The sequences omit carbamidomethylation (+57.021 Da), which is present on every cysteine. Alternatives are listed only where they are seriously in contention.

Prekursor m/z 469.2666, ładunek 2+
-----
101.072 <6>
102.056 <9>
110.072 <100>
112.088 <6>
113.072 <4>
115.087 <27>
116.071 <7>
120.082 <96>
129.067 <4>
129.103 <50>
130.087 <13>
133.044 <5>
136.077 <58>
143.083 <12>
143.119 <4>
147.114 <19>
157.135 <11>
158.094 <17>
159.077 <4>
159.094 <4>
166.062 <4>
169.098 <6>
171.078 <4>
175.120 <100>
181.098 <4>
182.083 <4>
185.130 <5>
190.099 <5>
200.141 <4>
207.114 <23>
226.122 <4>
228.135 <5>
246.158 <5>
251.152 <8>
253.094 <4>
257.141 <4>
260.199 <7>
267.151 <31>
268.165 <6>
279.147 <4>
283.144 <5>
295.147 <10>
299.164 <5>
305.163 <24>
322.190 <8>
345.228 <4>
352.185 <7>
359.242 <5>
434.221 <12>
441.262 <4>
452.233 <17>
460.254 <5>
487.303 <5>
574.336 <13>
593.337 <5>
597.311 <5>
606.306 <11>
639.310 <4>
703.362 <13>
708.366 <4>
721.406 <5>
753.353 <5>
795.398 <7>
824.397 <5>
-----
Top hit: INLHDIGR (95%)
Modifications: none | Elemental formula: C40H68N14O12 | Calculated mass: 936.5141 Da | Precursor error: +4.8 ppm | Explained intensity: 29% | Neutral mass: 936.519 Da
Interpreted peaks:
  175.120 y1
  345.228 y3
  460.254 y4
  597.311 y5
  299.164 y5++
  228.135 b2
  158.094 y1-NH3
  200.141 a2
  110.072 immonium H
  112.088 immonium R-NH3

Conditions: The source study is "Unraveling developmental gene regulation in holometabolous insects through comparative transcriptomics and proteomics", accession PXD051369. The sample material stems from Bombyx mori. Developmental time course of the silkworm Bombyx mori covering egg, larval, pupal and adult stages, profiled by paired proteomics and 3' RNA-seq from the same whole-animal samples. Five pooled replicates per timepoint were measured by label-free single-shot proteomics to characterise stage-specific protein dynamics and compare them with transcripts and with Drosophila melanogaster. Conditions of this sample: material: whole animal; time: egg, freshly laid (white); stage: egg. The sample was digested using trypsin. Instrument used: Orbitrap Exploris 480. Fragmentation used: HCD.